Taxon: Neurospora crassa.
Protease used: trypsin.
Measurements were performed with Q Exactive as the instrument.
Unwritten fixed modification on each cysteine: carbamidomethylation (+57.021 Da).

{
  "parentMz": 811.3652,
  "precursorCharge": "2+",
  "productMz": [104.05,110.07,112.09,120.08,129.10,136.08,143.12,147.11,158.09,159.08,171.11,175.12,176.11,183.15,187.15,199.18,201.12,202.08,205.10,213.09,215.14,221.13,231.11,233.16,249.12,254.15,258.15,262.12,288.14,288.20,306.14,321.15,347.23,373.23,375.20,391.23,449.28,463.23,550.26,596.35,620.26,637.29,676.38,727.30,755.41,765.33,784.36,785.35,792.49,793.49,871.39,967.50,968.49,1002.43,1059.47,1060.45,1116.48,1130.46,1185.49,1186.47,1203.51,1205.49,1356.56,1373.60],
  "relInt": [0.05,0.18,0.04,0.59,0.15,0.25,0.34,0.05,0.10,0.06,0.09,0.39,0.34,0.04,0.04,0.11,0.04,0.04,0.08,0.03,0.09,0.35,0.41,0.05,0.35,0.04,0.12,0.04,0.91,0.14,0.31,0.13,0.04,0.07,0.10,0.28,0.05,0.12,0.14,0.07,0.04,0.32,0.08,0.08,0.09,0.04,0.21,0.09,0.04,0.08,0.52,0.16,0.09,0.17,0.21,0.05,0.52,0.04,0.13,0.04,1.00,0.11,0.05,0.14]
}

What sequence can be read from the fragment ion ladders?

Precursor m/z 811.3652 at 2+ works out to 1620.716 Da neutral mass.

y ions: C-terminus first, starting mass water plus a proton (19.018):
y1 175.12: +156.10 = R
y 463.23: +288.11 = possibly C(+57.02) + K
y 550.26: +87.03 = S
y 637.29: +87.03 = S
y 784.36: +147.07 = F
y 871.39: +87.03 = S
y 1002.43: +131.04 = M
y 1116.48: +114.05 = possibly N, or G + G
y 1203.51: +87.03 = S
y 1373.60: +170.09 = possibly A + V, or G + L/I
Mass difference, last y ion to MH+: 248.12 = possibly F + T

Take a proton (1.007) as the start and read the b series from the N-terminus:
b2 249.12: +248.11 = possibly F + T
b3 306.14: +57.02 = G

b 306.14 plus y 1203.51 differs from the neutral mass plus two protons by 113.08 = L/I

That gives [248.11 Da]GLS[114.05 Da]MSFSS[288.11 Da]R; these steps do not settle the rest. Each L may be isoleucine.

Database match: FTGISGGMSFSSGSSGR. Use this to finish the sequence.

FT accounts for the 248.11 gap (calc. 248.116).
GG accounts for the 114.05 gap (calc. 114.043).
GSSG accounts for the 288.11 gap (calc. 288.107).
Peptide mass: 1620.720 Da (calculated).

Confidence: 99%
What each peak is:
| m/z | ion |
|---|---|
| 175.12 | y1 |
| 463.23 | y5 |
| 550.26 | y6 |
| 637.29 | y7 |
| 784.36 | y8 |
| 871.39 | y9 |
| 1002.43 | y10 |
| 1116.48 | y12 |
| 1203.51 | y13 |
| 1373.60 | y15 |
| 249.12 | b2 |
| 306.14 | b3 |
| 158.09 | y1-NH3 |
| 1185.49 | y13-H2O |
| 1186.47 | y13-NH3 |
| 231.11 | b2-H2O |
| 288.14 | b3-H2O |
| 221.13 | a2 |
| 143.12 | GI-CO internal |
| 159.08 | TG internal |
| 171.11 | GI internal |
| 201.12 | IS internal |
| 202.08 | SGG internal |
| 258.15 | GIS internal |
| 104.05 | Imm-M |
| 112.09 | Imm-R-NH3 |
| 120.08 | Imm-F |